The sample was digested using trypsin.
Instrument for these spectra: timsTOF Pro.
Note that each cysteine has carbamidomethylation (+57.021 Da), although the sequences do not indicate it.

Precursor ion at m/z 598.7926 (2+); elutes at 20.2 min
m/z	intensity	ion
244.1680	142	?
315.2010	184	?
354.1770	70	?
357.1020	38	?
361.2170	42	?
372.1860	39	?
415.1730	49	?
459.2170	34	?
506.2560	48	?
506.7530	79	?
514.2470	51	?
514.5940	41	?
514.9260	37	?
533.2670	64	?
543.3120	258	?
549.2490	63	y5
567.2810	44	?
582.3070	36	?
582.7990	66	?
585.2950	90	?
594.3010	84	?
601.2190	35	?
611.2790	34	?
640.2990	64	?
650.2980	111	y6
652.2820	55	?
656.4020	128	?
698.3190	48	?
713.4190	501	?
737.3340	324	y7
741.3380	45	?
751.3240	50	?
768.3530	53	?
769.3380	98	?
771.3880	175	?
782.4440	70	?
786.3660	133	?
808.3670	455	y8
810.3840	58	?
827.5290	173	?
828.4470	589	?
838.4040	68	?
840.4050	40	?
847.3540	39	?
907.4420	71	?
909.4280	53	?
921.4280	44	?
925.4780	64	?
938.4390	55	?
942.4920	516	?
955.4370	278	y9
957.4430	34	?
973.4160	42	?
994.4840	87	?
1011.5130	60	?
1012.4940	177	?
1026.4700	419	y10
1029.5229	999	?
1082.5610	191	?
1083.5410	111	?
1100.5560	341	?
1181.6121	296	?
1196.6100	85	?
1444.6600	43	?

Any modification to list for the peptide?
No modification to report.

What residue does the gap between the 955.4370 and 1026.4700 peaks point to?
The two peaks differ by 71.0330; this matches alanine (A), residue mass 71.0371.

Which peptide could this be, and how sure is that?
AVAFASTAESDK
Posterior probability: 0.99

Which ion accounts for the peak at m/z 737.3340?
m/z 737.3340 represents y7, namely the last 7 residues (STAESDK), charge 1+.